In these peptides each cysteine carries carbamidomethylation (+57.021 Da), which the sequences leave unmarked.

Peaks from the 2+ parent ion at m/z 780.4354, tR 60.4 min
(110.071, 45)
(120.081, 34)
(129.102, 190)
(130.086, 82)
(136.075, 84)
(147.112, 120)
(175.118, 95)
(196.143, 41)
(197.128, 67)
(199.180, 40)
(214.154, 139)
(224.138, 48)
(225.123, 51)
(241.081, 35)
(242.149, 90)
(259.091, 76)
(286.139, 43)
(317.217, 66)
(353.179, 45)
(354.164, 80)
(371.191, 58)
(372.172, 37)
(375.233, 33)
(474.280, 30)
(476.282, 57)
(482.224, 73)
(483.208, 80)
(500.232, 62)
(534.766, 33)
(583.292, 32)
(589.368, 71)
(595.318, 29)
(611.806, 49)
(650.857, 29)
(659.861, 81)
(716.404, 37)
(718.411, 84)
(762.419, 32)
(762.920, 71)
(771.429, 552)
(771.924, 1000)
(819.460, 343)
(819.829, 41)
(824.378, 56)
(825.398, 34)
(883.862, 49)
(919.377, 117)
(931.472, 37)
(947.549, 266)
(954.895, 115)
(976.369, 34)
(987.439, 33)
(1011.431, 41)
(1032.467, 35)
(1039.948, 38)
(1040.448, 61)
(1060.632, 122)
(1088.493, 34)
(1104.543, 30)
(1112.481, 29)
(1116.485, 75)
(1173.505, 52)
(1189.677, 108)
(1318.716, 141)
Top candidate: QLEELKTELTSLR, secure, 99%
Modifications: none
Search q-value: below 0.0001
Protein: Large ribosomal subunit protein uL29 (100121722, A0A7M7G4G3)
Organism: Nasonia vitripennis
Neutral mass: 1558.856 Da
Peak annotations: y1 175.12, a2 214.15, b2-18 224.14, b2-17 225.12, internal-EE-18 241.08, b2 242.15, internal-EE 259.09, b3-18 353.18, b3-17 354.16, b3 371.19, y3 375.23, y8^2+ 474.28, y4 476.28, b4-18 482.22, b4-17 483.21, b4 500.23, y5 589.37, y11-18^2+ 650.86, y11^2+ 659.86, y12^2+ 716.40, y6 718.41, precursor-18^2+ 771.43, precursor-17^2+ 771.92, y7 819.46, y8 947.55, y9 1060.63, y10 1189.68, y11 1318.72

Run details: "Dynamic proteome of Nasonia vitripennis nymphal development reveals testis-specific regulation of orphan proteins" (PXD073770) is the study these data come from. The sample is from Nasonia vitripennis. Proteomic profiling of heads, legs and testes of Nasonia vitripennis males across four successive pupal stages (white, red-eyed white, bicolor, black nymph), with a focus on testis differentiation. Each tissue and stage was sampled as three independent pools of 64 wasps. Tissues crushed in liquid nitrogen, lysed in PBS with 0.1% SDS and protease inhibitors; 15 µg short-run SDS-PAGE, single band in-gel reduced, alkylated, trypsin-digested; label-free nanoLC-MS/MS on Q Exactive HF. Digestion of the proteins employed trypsin. Mass spectrometer used: Q Exactive HF.